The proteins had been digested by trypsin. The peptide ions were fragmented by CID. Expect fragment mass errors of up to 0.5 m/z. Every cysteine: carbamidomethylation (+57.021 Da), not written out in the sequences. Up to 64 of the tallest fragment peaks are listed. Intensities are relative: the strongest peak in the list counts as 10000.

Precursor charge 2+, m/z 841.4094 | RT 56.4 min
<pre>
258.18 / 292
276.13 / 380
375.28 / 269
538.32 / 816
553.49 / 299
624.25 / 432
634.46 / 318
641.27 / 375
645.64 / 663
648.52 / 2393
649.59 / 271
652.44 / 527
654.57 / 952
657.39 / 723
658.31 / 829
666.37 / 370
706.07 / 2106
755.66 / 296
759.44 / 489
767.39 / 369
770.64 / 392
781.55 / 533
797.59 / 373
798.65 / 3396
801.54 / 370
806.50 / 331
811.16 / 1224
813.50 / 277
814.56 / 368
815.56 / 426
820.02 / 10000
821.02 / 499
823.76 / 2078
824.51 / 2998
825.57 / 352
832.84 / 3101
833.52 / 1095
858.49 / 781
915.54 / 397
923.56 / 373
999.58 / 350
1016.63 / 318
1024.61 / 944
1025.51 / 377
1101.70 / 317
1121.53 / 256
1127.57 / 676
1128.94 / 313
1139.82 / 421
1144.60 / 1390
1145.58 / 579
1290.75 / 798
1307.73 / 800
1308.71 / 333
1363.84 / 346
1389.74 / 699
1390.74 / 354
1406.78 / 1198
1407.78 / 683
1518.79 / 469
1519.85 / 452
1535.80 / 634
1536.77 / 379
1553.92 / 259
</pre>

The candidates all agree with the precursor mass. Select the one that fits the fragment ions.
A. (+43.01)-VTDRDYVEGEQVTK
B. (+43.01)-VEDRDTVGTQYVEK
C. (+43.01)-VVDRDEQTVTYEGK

B

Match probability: 90%
Ions assigned: 276.13: y2; 375.28: y3; 538.32: y4; 666.37: y5; 767.39: y6; 824.51: y7; 923.56: y8; 1024.61: y9; 648.52: y11^2; 706.07: y12^2; 770.64: y13^2; 658.31: b5; 759.44: b6; 858.49: b7; 915.54: b8; 1016.63: b9; 1144.60: b10; 1307.73: b11; 654.57: b11^2; 1406.78: b12; 1535.80: b13; 258.18: y2-H2O; 806.50: y7-H2O; 641.27: b5-NH3; 999.58: b9-NH3; 1127.57: b10-NH3; 1290.75: b11-NH3; 1389.74: b12-NH3; 1518.79: b13-NH3; 832.84: p-H2O^2; 825.57: y7+i; 1025.51: y9+i; 1145.58: b10+i; 1308.71: b11+i; 1390.74: b12-NH3+i; 1407.78: b12+i; 1519.85: b13-NH3+i; 1536.77: b13+i